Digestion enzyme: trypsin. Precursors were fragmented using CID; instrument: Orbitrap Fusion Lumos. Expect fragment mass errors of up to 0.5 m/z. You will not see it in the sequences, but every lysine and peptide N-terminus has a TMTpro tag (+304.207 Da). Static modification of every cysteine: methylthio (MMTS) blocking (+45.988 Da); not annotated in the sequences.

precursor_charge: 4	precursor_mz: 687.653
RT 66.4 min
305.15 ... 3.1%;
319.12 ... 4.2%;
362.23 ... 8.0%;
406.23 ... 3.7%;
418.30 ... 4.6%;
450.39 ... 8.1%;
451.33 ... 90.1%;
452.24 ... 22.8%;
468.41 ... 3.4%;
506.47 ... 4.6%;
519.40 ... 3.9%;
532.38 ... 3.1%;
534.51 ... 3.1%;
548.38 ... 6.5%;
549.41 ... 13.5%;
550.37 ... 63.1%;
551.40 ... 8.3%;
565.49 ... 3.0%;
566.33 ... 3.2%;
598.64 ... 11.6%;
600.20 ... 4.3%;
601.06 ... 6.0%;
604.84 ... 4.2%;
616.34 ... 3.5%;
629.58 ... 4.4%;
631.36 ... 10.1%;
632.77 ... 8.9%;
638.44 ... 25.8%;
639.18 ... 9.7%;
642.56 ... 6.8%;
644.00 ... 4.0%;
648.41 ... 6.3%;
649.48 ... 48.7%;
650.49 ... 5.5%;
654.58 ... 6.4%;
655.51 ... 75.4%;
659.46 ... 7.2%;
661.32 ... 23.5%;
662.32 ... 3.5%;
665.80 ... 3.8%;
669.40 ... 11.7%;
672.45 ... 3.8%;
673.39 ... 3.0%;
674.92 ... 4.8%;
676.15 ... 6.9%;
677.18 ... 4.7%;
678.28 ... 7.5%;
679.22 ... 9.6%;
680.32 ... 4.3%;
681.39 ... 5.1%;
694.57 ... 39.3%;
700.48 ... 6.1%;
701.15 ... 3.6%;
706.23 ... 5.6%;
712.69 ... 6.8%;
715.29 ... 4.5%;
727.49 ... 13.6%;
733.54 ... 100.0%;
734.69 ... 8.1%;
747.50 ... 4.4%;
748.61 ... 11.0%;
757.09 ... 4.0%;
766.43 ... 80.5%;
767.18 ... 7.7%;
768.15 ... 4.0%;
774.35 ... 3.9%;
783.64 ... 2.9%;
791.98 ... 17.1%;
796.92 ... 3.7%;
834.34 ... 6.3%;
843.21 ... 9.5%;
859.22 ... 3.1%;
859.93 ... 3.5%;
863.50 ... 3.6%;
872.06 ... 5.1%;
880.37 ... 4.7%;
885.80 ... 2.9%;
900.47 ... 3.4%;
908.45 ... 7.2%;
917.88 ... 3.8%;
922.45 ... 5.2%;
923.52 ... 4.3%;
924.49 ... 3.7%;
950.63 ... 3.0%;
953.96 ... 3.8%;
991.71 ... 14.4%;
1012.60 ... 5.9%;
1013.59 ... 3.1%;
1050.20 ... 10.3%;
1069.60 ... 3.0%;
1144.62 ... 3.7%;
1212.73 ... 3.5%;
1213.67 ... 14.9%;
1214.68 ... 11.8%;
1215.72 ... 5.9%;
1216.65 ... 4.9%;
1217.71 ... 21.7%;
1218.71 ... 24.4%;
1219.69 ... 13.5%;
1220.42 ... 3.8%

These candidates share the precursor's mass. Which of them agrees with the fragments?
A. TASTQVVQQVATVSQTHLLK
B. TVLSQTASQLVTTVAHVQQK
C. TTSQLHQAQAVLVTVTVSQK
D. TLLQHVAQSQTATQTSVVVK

Candidate D, TLLQHVAQSQTATQTSVVVK. Matched b and y ions per candidate: 8 for A, 8 for B, 10 for C and 17 for D.

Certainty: very high, 99%
Ions assigned:
ion	m/z
b1	406.23
y1	451.33
y1 iso1	452.24
b2	519.40
y2	550.37
y2 iso1	551.40
b8^2	598.64
y3-18	631.36
y3	649.48
y3 iso1	650.49
y10^2	669.40
y11^2	733.54
y4	748.61
b12^2	791.98
b16-18^2	991.71
b17^2	1050.20
y9-18	1218.71
y9-18 iso1	1219.69